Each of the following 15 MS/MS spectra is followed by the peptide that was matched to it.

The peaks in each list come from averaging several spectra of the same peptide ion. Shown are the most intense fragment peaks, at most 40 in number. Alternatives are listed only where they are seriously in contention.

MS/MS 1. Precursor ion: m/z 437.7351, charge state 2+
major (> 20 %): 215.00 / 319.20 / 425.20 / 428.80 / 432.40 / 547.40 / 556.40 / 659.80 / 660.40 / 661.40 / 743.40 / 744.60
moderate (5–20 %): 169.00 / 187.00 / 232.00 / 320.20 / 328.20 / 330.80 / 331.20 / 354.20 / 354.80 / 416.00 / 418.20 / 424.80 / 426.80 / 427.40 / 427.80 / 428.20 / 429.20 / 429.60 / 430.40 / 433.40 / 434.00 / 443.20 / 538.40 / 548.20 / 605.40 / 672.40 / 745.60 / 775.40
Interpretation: VDLDISGR (prob. 99%)
Monoisotopic mass: 873.4556 Da; Matched intensity: 61%
Explained peaks:
a2	187.00
b2	215.00
y2	232.00
y3	319.20
b3	328.20
y6^2	330.80
b4-H2O	425.20
precursor-H2O^2	428.80
y4	432.40
y4 isotope	433.40
b4	443.20
b5-H2O	538.40
y5	547.40
b5	556.40
y6	660.40
y6 isotope	661.40
y7	775.40

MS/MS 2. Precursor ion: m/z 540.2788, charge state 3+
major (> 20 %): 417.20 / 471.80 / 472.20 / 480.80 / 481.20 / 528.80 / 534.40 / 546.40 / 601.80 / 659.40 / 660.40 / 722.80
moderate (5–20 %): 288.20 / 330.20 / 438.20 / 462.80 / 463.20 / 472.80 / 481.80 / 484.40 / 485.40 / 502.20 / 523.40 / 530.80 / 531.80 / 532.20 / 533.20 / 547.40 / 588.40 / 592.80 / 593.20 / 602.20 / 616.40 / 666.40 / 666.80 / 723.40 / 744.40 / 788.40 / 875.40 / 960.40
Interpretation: RNTLMQSEIEELR (prob. 99%)
Monoisotopic mass: 1617.8145 Da; Matched intensity: 63%
Explained peaks:
y2	288.20
y5^2	330.20
y3	417.20
y7^2	438.20
b8-H2O^2	471.80
b8^2	480.80
b4	485.40
y8^2	502.20
precursor-H2O^3	534.40
y4	546.40
y4 isotope	547.40
b10-H2O^2	592.80
b10^2	601.80
b5	616.40
y5	659.40
y5 isotope	660.40
b12^2 or y12-H2O^2	722.80
b6	744.40
y6	788.40
y7	875.40
b8	960.40

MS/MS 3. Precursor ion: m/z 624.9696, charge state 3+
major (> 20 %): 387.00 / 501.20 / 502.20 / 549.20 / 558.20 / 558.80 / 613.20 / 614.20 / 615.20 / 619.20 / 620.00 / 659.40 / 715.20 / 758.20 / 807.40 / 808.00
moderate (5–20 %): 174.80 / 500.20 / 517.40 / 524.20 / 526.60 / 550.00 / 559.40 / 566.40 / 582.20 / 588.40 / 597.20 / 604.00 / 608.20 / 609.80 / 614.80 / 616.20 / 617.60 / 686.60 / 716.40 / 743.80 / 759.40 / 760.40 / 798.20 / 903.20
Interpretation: VC[+57.0215]SKPSVPDGMTINPDR (prob. 99%)
Monoisotopic mass: 1871.8870 Da; Matched intensity: 48%
Explained peaks:
y1	174.80
y3	387.00
y4	501.20
y10^2	558.20
y5-NH3	597.20
y11^2	608.20
precursor-H2O^3	619.20
b6	659.40
b13^2	686.60
y6	715.20
b14^2	743.80
b7	758.20
y15^2	807.40
y8	903.20

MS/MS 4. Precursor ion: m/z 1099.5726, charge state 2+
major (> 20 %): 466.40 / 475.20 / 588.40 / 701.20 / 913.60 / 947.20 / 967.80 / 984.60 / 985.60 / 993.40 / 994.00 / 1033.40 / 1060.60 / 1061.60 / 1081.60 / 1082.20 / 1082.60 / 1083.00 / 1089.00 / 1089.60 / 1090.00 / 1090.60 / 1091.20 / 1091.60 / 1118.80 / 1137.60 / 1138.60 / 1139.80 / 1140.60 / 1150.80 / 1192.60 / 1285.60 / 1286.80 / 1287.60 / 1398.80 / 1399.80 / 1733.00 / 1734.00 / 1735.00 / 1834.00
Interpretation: VLPYVDIIFGNETEAATFAK (prob. 90%)
Monoisotopic mass: 2197.1307 Da; Matched intensity: 39%
Explained peaks:
y4	466.40
b8	913.60
y18^2	993.40
b9	1060.60
b9 isotope	1061.60
y10	1081.60
a10	1089.60
precursor-H2O^2	1090.60
y11	1138.60
y12	1285.60
y13	1398.80
b16	1733.00
b17	1834.00

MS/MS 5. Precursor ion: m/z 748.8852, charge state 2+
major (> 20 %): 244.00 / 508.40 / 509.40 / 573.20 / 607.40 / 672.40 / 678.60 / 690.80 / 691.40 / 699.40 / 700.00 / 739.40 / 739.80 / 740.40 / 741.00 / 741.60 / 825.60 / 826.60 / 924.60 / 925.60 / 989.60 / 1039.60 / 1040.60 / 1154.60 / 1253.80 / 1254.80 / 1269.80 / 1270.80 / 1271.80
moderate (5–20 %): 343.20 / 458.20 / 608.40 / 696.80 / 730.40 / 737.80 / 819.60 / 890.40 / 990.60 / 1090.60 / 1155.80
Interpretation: VKDDDVFAVTYPK (prob. 99%)
Monoisotopic mass: 1495.7559 Da; Matched intensity: 73%
Explained peaks:
b3	343.20
b4	458.20
y4	508.40
b5	573.20
y5	607.40
b6	672.40
y6	678.60
y12^2	699.40
precursor-H2O^2	739.80
b7	819.60
y7	825.60
y7 isotope	826.60
b8	890.40
y8	924.60
y8 isotope	925.60
b9	989.60
b9 isotope	990.60
y9	1039.60
y9 isotope	1040.60
b10	1090.60
y10	1154.60
b11	1253.80
b11 isotope	1254.80
y11	1269.80
y11 isotope	1270.80

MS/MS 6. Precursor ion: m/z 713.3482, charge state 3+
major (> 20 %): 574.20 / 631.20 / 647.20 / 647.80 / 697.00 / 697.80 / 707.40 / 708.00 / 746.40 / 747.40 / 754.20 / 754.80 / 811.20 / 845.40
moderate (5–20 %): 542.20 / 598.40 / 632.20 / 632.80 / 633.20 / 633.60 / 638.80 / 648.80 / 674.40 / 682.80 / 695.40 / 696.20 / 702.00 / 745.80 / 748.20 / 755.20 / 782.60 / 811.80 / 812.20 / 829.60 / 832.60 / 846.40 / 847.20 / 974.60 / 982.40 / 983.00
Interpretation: VYFVHEGYQGLVDGGDNIR (prob. 90%)
Monoisotopic mass: 2137.0229 Da; Matched intensity: 51%
Explained peaks:
y5	574.20
y6	631.20
y6 isotope	632.20
b11^2	647.20
b12^2	697.00
precursor-H2O^3	707.40
y7	746.40
y7 isotope	747.40
b13^2	754.80
y8	845.40
y8 isotope	846.40
b18^2	982.40

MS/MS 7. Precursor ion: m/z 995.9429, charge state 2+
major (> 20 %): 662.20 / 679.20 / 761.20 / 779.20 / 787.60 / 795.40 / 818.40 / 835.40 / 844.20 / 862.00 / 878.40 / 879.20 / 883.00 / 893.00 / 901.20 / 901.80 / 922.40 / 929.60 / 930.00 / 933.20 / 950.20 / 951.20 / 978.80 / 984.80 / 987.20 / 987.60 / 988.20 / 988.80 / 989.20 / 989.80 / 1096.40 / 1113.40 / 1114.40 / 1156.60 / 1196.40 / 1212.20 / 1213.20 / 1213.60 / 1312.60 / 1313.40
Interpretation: VESGC[+57.0215]FVVYDRPNFMGN (prob. 90%)
Monoisotopic mass: 1989.8713 Da; Matched intensity: 50%
Explained peaks:
b6-H2O or y6-NH3	662.20
y6	679.20
b7-H2O	761.20
b7	779.20
y7-NH3	818.40
y7	835.40
b8	878.40
b16^2	930.00
y8-NH3	933.20
y8	950.20
y8 isotope	951.20
precursor-H2O^2	987.20
y9	1113.40
y9 isotope	1114.40
b10	1156.60
y10	1212.20
y10 isotope	1213.20
b11	1312.60
b11 isotope	1313.40

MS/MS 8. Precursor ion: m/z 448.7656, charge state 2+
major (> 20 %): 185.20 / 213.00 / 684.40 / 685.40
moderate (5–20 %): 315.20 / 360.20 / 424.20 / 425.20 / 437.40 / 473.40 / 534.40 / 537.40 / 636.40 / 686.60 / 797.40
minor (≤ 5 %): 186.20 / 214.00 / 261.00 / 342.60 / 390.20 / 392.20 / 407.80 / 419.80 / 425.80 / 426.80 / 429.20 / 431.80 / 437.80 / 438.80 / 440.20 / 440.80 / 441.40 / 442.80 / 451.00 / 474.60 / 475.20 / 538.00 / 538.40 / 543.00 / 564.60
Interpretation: VLFLYNK (prob. 99%)
Monoisotopic mass: 895.5167 Da; Matched intensity: 69%
Explained peaks:
a2	185.20
b2	213.00
b3	360.20
y3	424.20
b4	473.40
y4	537.40
b5	636.40
y5	684.40
y5 isotope	685.40
y6	797.40

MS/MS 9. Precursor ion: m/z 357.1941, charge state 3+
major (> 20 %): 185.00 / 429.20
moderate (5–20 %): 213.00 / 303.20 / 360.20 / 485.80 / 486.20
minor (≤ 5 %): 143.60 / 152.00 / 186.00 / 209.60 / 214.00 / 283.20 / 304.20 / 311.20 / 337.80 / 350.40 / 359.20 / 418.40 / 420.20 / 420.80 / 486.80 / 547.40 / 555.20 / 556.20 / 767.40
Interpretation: VIFYEDRK (prob. 99%)
Monoisotopic mass: 1068.5604 Da; Matched intensity: 82%
Explained peaks:
y2^2	152.00
a2	185.00
b2	213.00
y2	303.20
b3	360.20
y6^2	429.20
y7^2	485.80
y4	547.40
b6	767.40

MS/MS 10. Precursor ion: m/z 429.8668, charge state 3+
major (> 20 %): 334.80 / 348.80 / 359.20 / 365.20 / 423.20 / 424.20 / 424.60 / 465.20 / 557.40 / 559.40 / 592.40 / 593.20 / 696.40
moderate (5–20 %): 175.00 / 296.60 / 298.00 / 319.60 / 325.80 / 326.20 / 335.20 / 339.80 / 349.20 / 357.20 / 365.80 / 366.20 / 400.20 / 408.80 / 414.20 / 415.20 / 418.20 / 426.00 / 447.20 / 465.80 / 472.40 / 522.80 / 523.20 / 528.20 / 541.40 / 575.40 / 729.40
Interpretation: SRDLSHC[+57.0215]QER (prob. 99%)
Monoisotopic mass: 1286.5786 Da; Matched intensity: 54%
Explained peaks:
y1	175.00
b6^2	348.80
b3	359.20
y5^2	365.20
y6^2	408.80
precursor-H2O^3	424.20
y7^2	465.20
b4	472.40
y8^2	522.80
b9^2	557.40
b5	559.40
y4	592.40
b6	696.40
y5	729.40

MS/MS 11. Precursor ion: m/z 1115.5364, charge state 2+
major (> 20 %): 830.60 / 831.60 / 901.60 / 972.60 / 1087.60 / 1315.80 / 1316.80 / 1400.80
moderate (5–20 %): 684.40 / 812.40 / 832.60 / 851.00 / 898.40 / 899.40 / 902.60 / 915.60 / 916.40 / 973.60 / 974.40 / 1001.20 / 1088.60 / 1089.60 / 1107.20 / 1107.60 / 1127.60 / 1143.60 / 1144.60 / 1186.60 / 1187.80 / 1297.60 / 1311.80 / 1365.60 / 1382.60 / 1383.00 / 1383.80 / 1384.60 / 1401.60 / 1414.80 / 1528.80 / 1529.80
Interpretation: TQMGGQVNVEVDAAPQEDLTK (prob. 90%)
Monoisotopic mass: 2229.0583 Da; Matched intensity: 68%
Explained peaks:
b7-H2O	684.40
y7	830.60
y7 isotope	831.60
y8	901.60
y8 isotope	902.60
b9	915.60
b9 isotope	916.40
y9	972.60
y9 isotope	973.60
y19^2	1001.20
y10	1087.60
y10 isotope	1088.60
b11	1143.60
y11	1186.60
b13-H2O	1311.80
y12	1315.80
y12 isotope	1316.80
b14	1400.80
y13	1414.80
y14	1528.80

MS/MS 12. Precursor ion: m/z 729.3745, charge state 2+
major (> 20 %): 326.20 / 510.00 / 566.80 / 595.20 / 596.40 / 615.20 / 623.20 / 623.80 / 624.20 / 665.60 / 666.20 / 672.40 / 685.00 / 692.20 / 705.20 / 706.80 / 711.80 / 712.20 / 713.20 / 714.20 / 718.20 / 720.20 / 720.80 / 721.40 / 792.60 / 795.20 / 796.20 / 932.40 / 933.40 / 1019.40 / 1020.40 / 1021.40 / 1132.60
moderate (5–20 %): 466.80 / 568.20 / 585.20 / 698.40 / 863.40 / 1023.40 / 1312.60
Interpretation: VLLISHEAC[+57.0215]SSNK (prob. 99%)
Monoisotopic mass: 1456.7344 Da; Matched intensity: 47%
Explained peaks:
b3	326.20
y8^2	466.80
y10^2	566.80
y5	595.20
y11^2	623.20
y6	666.20
precursor-H2O^2	720.80
y7	795.20
y7 isotope	796.20
b8	863.40
y8	932.40
y8 isotope	933.40
y9	1019.40
y9 isotope	1020.40
b9	1023.40
y10	1132.60

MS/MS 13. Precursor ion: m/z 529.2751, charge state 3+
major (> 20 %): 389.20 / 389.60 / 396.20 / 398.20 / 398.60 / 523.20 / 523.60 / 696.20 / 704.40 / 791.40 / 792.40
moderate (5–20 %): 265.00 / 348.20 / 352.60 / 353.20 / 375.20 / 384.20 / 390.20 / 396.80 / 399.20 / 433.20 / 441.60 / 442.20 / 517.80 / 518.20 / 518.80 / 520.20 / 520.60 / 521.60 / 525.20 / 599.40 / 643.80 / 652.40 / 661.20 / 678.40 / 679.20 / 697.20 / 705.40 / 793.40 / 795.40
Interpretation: TYESNTVSPLFVTK (prob. 90%)
Monoisotopic mass: 1584.8035 Da; Matched intensity: 58%
Explained peaks:
b2	265.00
b7-H2O^2	389.20
y7^2	396.20
b7^2	398.20
b8^2	441.60
precursor-H2O^3	523.60
y12-H2O^2	652.40
b6	696.20
b6 isotope	697.20
y6	704.40
y6 isotope	705.40
y7	791.40
y7 isotope	792.40
b7	795.40

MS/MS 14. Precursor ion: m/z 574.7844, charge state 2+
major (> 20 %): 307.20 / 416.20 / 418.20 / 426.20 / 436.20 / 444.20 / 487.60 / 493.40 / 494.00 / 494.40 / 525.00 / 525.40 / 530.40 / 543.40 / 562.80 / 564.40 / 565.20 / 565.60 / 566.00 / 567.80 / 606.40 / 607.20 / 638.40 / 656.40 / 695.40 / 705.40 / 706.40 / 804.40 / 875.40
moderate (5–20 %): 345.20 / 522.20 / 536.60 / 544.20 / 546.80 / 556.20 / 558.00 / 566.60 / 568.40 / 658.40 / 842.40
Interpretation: SGEAVVLGEC[+57.0215]K (prob. 99%)
Monoisotopic mass: 1147.5543 Da; Matched intensity: 62%
Explained peaks:
y2	307.20
b4	345.20
y3-H2O	418.20
b5-H2O	426.20
y3	436.20
b5	444.20
y4	493.40
b6-H2O	525.40
b6	543.40
precursor-H2O^2	566.00
y5	606.40
b7-H2O	638.40
b7	656.40
b8-H2O	695.40
y6	705.40
y6 isotope	706.40
y7	804.40
b9	842.40
y8	875.40

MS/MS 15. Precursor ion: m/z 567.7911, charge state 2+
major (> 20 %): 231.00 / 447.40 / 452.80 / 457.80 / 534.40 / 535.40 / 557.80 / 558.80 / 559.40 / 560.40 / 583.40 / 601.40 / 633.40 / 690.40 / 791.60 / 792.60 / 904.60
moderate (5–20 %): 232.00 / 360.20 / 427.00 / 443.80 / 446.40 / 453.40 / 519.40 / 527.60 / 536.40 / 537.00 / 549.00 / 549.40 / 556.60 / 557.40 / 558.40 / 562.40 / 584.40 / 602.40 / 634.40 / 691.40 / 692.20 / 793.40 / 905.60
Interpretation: TEITGVSSQGR (prob. 99%)
Monoisotopic mass: 1133.5677 Da; Matched intensity: 58%
Explained peaks:
y3	360.20
y4	447.40
y9^2	452.80
y5	534.40
y5 isotope	535.40
precursor-H2O^2	558.80
b6-H2O	583.40
b6-H2O isotope	584.40
b6	601.40
y6	633.40
y6 isotope	634.40
y7	690.40
y7 isotope	691.40
y8	791.60
y8 isotope	792.60
y9	904.60
y9 isotope	905.60

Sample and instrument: Organism of origin: Danio rerio. The fragmentation method was CID. Fragment masses are of low resolution, good to about 0.5 m/z.